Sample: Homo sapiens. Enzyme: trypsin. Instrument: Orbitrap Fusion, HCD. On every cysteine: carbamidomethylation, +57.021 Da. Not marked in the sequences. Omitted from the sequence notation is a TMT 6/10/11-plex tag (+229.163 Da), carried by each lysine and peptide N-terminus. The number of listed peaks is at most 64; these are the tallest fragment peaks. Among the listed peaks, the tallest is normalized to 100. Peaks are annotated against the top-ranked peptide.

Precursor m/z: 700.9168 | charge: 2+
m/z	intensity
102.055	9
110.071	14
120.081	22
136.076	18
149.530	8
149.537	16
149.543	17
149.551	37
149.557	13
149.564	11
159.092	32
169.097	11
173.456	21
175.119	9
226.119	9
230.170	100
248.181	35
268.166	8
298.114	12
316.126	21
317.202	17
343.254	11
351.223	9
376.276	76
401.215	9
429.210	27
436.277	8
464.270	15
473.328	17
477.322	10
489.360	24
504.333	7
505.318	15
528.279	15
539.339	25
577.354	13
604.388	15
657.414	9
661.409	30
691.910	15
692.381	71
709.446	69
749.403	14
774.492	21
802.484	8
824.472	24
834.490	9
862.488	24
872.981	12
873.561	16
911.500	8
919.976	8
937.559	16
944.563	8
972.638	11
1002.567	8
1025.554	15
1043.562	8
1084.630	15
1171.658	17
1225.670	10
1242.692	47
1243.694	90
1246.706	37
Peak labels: 376.28: y1; 539.34: y2; 709.45: y4; 824.47: y5; 937.56: y6; 1084.63: y7; 317.20: b1; 464.27: b2; 577.35: b3; 692.38: b4; 749.40: b5; 862.49: b6; 1025.55: b7; 436.28: a2; 834.49: a6; 691.91: precursor-H2O^2; 120.08: immonium F; 136.08: immonium Y; 230.17: tag ion
Leading candidate: SFLDGIYK (0.99)
Calculated mass: 1399.8117 Da
Precursor error: +5.2 ppm
Share of listed intensity explained: 42%
Backbone bonds with an ion: 7 of 7
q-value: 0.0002
Source protein: Myotubularin-related protein 12 (MTMR12, Q9C0I1)
Species: Homo sapiens
Residues the ladder does not order: none